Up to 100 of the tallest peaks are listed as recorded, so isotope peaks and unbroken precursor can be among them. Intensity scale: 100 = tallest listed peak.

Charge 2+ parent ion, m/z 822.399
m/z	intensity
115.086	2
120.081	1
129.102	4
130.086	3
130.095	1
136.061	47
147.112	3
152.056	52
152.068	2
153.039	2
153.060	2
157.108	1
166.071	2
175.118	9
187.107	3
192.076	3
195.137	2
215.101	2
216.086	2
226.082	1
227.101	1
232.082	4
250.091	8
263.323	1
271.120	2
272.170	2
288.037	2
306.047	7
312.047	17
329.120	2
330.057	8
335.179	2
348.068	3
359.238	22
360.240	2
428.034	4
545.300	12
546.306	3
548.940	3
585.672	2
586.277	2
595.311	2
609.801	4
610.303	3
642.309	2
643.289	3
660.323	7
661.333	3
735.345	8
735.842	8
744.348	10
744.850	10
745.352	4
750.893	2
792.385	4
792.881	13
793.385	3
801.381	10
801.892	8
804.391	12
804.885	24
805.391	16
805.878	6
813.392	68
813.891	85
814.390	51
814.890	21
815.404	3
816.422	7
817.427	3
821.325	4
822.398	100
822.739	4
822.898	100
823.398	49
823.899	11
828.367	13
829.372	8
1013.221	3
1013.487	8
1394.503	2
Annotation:
mz,ion
175.118,y1
359.238,y3
545.300,y5
660.323,y6
816.422,y7
828.367,b6
643.289,b10++
735.345,b12++
157.108,y1-H2O
642.309,y6-H2O
271.120,b2-NH3
813.392,precursor-H2O++
813.891,precursor-NH3++
822.398,precursor++
360.240,y3 iso1
546.306,y5 iso1
735.842,b12++ iso1
814.390,precursor-NH3++ iso1
814.890,precursor-NH3++ iso2
817.427,y7 iso1
822.898,precursor++ iso1
823.398,precursor++ iso2
823.899,precursor++ iso3
829.372,b6 iso1
Possible peptides:
- MRVYYDRDADLAR	90%
PTMs: none
Elemental formula: C70H110N22O22S
Calculated monoisotopic mass: 1642.7886 Da
Matched intensity: 62%
Backbone bonds with an ion: 5 of 12
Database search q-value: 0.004
Measured neutral mass: 1642.783 Da

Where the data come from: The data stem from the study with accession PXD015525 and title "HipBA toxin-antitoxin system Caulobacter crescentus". The biological source of the sample is Caulobacter vibrioides NA1000. The study examines three hipBA toxin-antitoxin modules in Caulobacter crescentus and their role in antibiotic persistence and phosphorylation of aminoacyl-tRNA synthetases. These runs are an initial phosphoproteome of unstressed wild-type NA1000 in exponential growth, analysed as strong cation exchange fractions enriched for phosphopeptides. The sample: strain: NA1000; material: cells; genotype: wild type; time: exponential phase; medium: PYE; extract: SCX fraction, IMAC phosphopeptide enrichment. Proteins were digested with trypsin. Recorded with HCD fragmentation (instrument: Q Exactive).